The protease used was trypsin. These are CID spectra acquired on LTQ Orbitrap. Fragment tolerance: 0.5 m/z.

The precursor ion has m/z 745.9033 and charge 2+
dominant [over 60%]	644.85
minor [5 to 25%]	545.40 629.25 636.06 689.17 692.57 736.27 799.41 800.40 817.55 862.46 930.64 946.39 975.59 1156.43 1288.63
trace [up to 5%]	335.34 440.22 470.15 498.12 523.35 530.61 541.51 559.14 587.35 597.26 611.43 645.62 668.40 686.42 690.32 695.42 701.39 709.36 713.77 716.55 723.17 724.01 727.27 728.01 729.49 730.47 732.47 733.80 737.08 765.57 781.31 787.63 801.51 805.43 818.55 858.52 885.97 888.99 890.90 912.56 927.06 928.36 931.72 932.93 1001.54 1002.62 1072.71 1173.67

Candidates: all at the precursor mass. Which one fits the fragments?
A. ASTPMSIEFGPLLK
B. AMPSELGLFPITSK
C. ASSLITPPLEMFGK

AMPSELGLFPITSK, labeled B. Compare the matched b and y ions: 2 for A, 13 for B and 2 for C.

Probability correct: 99%
Annotated peaks: 545.40 = y5, 805.43 = y7, 862.46 = y8, 975.59 = y9, 1288.63 = y12, 644.85 = y12^2, 629.25 = b6, 686.42 = b7, 799.41 = b8, 946.39 = b9, 1156.43 = b11, 1173.67 = y11-H2O, 498.12 = b5-H2O, 668.40 = b7-H2O, 781.31 = b8-H2O, 928.36 = b9-H2O